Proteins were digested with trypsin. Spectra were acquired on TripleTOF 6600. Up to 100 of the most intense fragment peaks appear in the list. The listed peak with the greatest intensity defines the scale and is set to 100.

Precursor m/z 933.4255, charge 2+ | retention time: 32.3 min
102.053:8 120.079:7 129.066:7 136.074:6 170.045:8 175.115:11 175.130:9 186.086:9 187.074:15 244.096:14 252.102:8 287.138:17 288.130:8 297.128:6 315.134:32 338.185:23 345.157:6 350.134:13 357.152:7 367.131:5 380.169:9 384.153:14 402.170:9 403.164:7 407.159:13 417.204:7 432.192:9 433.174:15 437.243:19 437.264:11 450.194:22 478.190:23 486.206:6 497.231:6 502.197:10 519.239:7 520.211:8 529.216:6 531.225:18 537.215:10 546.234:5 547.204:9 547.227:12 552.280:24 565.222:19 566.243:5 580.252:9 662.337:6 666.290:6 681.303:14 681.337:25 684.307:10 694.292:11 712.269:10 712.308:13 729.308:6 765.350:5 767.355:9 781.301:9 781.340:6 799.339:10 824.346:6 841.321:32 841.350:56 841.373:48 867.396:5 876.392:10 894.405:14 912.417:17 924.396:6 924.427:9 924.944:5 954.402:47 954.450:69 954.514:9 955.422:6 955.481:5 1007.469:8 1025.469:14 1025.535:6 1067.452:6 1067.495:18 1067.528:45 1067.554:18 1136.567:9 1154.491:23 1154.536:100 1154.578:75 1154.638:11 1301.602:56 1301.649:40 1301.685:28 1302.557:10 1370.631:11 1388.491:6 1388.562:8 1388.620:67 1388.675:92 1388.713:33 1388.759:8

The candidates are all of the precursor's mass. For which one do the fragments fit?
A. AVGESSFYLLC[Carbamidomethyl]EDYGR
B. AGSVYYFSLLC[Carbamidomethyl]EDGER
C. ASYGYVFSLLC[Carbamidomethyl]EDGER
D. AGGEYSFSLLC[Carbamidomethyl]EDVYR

Result: D, AGGEYSFSLLC[Carbamidomethyl]EDVYR.

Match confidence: 99%
Peak identities:
102.05: imm. E
120.08: imm. F
129.07: b2+
136.07: imm. Y
175.12: y1+
186.09: b3+
187.07: int(GE)
244.10: int(GGE)
287.14: a4+
297.13: b4-H2O+
315.13: b4+
338.19: y2+
350.13: int(GEY)
403.16: int(LC[Carbamidomethyl]E)
407.16: int(GGEY)
437.24: y3+
450.19: a5+
478.19: b5+
547.20: b6-H2O+
552.28: y4+
565.22: b6+
681.34: y5+
684.31: a7+
694.29: b7-H2O+
712.31: b7+
767.36: y12-H2O++
781.30: b8-H2O+
799.34: b8+
824.35: y6-NH3+
841.35: y6+
894.41: b9-H2O+
912.42: b9+
924.43: prec-H2O++
924.94: prec-NH3++
954.45: y7+
1007.47: b10-H2O+
1025.47: b10+
1067.53: y8+
1136.57: y9-H2O+
1154.54: y9+
1301.60: y10+
1370.63: y11-H2O+
1388.68: y11+